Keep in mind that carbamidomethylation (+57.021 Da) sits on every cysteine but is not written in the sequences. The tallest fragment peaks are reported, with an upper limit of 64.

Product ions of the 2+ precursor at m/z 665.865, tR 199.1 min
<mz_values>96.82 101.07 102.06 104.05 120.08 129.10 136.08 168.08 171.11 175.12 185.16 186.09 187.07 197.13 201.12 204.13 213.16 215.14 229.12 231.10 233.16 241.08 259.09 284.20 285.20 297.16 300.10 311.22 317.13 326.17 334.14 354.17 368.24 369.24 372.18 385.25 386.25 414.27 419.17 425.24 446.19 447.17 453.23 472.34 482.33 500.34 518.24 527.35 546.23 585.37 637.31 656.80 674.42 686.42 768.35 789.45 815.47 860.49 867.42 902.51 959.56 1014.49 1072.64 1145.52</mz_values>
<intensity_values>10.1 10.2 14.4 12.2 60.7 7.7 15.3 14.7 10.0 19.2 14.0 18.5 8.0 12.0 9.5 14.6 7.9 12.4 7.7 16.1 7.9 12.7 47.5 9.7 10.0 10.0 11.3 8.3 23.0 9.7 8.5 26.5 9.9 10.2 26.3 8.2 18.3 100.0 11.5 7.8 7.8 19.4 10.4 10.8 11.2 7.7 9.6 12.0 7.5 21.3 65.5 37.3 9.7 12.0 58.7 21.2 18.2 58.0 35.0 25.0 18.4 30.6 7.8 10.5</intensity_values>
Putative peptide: none found
Neutral mass: 1329.715 Da

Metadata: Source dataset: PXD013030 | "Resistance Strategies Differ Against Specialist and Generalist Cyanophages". Sample details: organism: Synechococcus; treatment: uninfected. Peptides were produced with trypsin as the protease. The peptide ions were fragmented by HCD; the mass spectrometer was Q Exactive.